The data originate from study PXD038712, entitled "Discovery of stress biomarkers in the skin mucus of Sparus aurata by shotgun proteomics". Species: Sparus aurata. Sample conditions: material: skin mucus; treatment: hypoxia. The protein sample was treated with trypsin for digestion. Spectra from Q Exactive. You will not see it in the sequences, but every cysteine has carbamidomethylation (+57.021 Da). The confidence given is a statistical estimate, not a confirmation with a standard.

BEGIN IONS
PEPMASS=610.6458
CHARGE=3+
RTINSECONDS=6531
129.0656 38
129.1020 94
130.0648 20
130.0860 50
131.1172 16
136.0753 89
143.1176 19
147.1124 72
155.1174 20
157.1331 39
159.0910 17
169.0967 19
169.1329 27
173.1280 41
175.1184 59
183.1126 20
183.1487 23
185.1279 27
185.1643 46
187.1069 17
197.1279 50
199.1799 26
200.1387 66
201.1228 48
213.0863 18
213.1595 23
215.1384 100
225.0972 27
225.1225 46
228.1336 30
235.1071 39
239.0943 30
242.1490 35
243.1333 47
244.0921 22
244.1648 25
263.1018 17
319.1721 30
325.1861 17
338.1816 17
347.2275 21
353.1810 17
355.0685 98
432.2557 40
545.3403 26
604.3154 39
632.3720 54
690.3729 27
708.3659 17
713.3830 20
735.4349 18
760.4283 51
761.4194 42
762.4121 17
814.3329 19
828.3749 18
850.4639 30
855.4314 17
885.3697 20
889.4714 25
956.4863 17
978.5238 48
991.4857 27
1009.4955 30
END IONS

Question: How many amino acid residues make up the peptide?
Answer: 16 residues in total.

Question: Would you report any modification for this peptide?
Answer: None.

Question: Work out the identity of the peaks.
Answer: 175.1184 = y1 | 319.1721 = y3 | 432.2557 = y4 | 545.3403 = y5 | 632.3720 = y6 | 760.4283 = y7 | 889.4714 = y8 | 242.1490 = b2 | 828.3749 = b7 | 225.1225 = b2-17 | 353.1810 = b3-18

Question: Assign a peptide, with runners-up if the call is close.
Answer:
#1 LQEEEAQLEQSLLSGR 0.99

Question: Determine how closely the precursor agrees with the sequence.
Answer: Referenced to the computed m/z of 610.6462, the error is -0.6 ppm.